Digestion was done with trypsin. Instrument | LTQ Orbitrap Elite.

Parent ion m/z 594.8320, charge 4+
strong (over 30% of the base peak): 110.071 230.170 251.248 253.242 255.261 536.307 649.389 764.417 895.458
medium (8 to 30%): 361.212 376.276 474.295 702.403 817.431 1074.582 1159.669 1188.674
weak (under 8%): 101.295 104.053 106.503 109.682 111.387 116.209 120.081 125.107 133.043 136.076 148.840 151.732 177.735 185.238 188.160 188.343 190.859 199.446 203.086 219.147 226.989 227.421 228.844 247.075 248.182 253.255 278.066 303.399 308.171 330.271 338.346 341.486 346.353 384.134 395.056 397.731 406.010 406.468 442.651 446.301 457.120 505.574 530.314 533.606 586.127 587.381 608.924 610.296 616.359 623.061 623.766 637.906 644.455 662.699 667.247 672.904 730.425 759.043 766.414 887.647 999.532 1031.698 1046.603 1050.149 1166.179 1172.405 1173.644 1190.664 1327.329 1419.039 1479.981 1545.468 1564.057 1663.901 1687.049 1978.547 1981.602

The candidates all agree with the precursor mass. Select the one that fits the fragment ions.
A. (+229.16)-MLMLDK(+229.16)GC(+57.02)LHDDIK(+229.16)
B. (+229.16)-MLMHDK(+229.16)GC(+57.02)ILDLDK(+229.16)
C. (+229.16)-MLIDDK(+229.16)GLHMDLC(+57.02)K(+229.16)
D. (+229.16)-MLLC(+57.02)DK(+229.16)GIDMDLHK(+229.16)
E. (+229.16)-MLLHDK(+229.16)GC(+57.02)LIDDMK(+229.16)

Answer: C, (+229.16)-MLIDDK(+229.16)GLHMDLC(+57.02)K(+229.16). Matched ions (b and y): 3 for A, 3 for B, 12 for C, 5 for D and 5 for E.

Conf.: secure, 99%
Peak annotations:
| m/z | ion |
|---|---|
| 376.276 | y1+ |
| 536.307 | y2+ |
| 649.389 | y3+ |
| 764.417 | y4+ |
| 895.458 | y5+ |
| 361.212 | b1+ |
| 474.295 | b2+ |
| 587.381 | b3+ |
| 702.403 | b4+ |
| 817.431 | b5+ |
| 616.359 | b7++ |
| 672.904 | b8++ |
| 446.301 | a2+ |
| 247.075 | int. MD |
| 308.171 | int. GLH |
| 384.134 | int. HMD |
| 530.314 | int. DK(+229.16)G |
| 104.053 | Imm-M |
| 110.071 | Imm-H |
| 133.043 | Imm-C(cam) |
| 230.170 | tag ion |